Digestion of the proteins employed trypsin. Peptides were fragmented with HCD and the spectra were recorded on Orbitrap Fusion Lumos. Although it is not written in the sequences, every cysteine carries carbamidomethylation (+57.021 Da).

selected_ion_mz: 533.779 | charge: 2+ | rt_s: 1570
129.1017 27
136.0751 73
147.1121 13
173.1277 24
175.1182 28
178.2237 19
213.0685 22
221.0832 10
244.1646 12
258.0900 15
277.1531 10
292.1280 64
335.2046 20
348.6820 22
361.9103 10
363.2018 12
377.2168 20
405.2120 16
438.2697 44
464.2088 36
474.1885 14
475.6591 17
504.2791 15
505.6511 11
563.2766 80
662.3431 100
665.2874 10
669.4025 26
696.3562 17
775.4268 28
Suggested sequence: AGYIVVSSDR
Confidence: 0.99
Modifications: none
Elemental formula: C46H75N13O16
Calculated mass: 1065.5455 Da
Matched intensity: 58%
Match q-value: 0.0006
Observed mass: 1065.543 Da
Peak labels: 662.34 -> y6, 563.28 -> y5, 136.08 -> immonium Y, 292.13 -> b3, 464.21 -> y4, 175.12 -> y1, 775.43 -> y7, 377.22 -> a4, 405.21 -> b4, 504.28 -> b5, 277.15 -> internal YI